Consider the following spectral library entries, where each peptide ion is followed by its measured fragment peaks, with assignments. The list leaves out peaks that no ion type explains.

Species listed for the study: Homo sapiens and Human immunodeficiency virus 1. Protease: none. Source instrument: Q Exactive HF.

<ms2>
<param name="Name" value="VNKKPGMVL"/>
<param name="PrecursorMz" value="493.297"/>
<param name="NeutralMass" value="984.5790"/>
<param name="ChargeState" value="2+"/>
<MZ>70.065 72.081 84.081 86.097 132.102 186.124 197.092 214.118 231.171 243.145 257.197 286.122 325.187 342.213 369.702 385.191 453.283 470.308 516.285 644.380 727.429 737.413 738.395 755.423 772.474 826.496 837.464 854.490 869.490 886.517 985.585</MZ>
<int>8.6 100.0 13.3 17.7 9.8 12.3 9.2 17.5 10.7 4.8 1.7 2.9 1.5 1.6 1.8 5.1 1.7 1.9 16.8 13.6 4.2 2.5 6.2 28.3 19.6 18.1 7.8 12.1 5.5 40.9 75.6</int>
<ann>"immonium P" "immonium V" "immonium K-NH3" "immonium L/I" "y(1)" "a(2)" "b(2)-NH3" "b(2)" "y(2)" "NK internal" "KK internal" "PGM internal" "b(3)-NH3" "b(3)" "b(7)-NH3++" "PGMV internal" "b(4)-NH3" "b(4)" "y(5)" "y(6)" "a(7)" "b(7)-H2O" "b(7)-NH3" "b(7)" "y(7)" "a(8)" "b(8)-NH3" "b(8)" "y(8)-NH3" "y(8)" "parent"</ann>
</ms2>
P(correct): 0.99